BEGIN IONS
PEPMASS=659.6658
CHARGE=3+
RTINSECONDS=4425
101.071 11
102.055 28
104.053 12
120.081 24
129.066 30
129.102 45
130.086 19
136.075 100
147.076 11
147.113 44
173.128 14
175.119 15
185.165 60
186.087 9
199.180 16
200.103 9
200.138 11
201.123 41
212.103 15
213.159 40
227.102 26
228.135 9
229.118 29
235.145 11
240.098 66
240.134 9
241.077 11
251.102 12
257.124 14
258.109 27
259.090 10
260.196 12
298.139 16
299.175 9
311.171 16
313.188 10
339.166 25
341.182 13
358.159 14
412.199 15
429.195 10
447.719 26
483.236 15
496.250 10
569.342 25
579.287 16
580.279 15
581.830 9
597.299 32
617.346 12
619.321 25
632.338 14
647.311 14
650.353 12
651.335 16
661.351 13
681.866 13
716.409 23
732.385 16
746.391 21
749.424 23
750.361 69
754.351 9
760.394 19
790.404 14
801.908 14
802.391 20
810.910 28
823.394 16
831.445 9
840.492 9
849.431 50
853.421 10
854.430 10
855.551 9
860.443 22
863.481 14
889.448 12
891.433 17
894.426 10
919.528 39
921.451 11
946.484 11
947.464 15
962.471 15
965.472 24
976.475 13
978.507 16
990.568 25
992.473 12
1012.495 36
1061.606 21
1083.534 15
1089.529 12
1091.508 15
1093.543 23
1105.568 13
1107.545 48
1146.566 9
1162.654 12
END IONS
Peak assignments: 147.113 is y1 +K; 650.353 is y5; 749.424 is y6 +V; 919.528 is y8 +GI; 990.568 is y9 +A; 1061.606 is y10 +A; 1162.654 is y11 +T; 581.830 is y11 2+; 617.346 is y12 2+ +A; 681.866 is y13 2+ +E; 746.391 is y14 2+ +E; 810.910 is y15 2+ +E; 860.443 is y16 2+ +V; 258.109 is b2 +EQ; 129.102 is y1-H2O; 130.086 is y1-NH3; 632.338 is y5-H2O; 801.908 is y15-H2O 2+; 802.391 is y15-NH3 2+; 240.098 is b2-H2O; 339.166 is b3-H2O; 102.055 is a1; 200.103 is AAG internal; 313.188 is AAGI internal; 358.159 is VEE internal; 101.071 is immonium Q; 104.053 is immonium M
Candidates:
1) EQVEEEATAAGIVDM[Oxidation]IKK, probability 0.99
Molecular formula: C83H141N21O32S
Mass error: -0.8 ppm
Intensity explained: 30%
Bond coverage: 12 of 17
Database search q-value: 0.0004
Order not shown by the fragments: E1-Q2, G11-I12, D14-K17
Likely co-fragmented peptide: QQPAATPEAAYVMC[Carbamidomethyl]QAIK, 3+, precursor 659.66. Ions: 257.124 is b2; 260.196 is y2; 496.250 is b5; 597.299 is b6; 619.321 is y5; 750.361 is y6; 823.394 is b8; 849.431 is y7; 894.426 is b9; 965.472 is b10; 1012.495 is y8; 1083.534 is y9

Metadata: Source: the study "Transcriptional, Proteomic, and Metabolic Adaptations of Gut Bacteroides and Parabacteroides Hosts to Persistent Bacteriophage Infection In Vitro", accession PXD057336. Protease used: trypsin. The spectra come from Orbitrap Exploris 480, and fragmentation was by HCD.